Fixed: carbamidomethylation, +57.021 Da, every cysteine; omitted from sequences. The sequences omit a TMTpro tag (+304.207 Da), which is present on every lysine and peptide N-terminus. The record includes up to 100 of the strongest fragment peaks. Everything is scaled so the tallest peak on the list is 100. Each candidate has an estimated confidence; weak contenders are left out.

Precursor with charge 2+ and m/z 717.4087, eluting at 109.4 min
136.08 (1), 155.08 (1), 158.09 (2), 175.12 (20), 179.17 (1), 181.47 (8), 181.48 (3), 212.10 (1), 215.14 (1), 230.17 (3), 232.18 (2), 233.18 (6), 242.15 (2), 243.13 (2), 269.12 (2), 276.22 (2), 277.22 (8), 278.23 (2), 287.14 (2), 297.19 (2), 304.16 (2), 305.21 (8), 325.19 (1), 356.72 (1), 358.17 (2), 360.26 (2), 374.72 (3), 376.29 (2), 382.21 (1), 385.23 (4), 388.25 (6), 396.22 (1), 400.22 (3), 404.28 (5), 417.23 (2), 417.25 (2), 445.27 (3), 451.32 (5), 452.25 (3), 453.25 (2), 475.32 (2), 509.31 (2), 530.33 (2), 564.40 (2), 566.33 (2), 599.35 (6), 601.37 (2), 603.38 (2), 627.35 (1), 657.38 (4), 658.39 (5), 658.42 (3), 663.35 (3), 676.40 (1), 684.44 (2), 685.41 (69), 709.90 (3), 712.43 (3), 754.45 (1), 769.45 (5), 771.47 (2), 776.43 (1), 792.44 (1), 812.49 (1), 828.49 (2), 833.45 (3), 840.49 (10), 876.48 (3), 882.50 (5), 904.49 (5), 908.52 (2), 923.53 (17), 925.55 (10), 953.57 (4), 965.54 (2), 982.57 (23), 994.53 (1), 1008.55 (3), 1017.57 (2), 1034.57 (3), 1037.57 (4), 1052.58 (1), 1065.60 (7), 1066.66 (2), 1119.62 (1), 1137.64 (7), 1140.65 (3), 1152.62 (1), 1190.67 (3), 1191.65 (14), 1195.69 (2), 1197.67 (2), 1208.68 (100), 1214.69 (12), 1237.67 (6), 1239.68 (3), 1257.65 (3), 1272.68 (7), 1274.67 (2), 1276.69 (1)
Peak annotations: 175.12 -> y1 +R, 304.16 -> y2 +E, 417.25 -> y3 +L, 530.33 -> y4 +I, 601.37 -> y5 +A, 658.39 -> y6 +G, 771.47 -> y7 +I, 828.49 -> y8 +G, 925.55 -> y9 +P, 982.57 -> y10 +G, 452.25 -> b1 +M(ox), 663.35 -> b4 +GPG, 776.43 -> b5 +I, 833.45 -> b6 +G, 904.49 -> b7 +A, 1017.57 -> b8 +I, 158.09 -> y1-NH3, 287.14 -> y2-NH3, 400.22 -> y3-NH3, 754.45 -> y7-NH3, 908.52 -> y9-NH3, 965.54 -> y10-NH3, 445.27 -> b2-CH4SO, 599.35 -> b4-CH4SO, 712.43 -> b5-CH4SO, 769.45 -> b6-CH4SO, 840.49 -> b7-CH4SO, 953.57 -> b8-CH4SO, 1066.66 -> b9-CH4SO, 685.41 -> parent-CH4SO++, 305.21 -> tag ion
Top hit: M(ox)GPGIGAILER [0.99]
Elemental formula: C56[13C]7H109N15[15N]2O18S; Precursor mass error: -0.3 ppm; Matched intensity: 39%; Bonds covered: 10 of 10; Observed mass: 1432.803 Da; Residues the ladder does not order: none

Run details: Species in the dataset: Homo sapiens and Mus musculus. The sample: run type: fraction series; material: hippocampus; tmt channels: wild type and Crbn knockout mice (4 each); fraction: 10. enzyme=trypsin. The spectra come from Orbitrap Eclipse, and fragmentation was by HCD.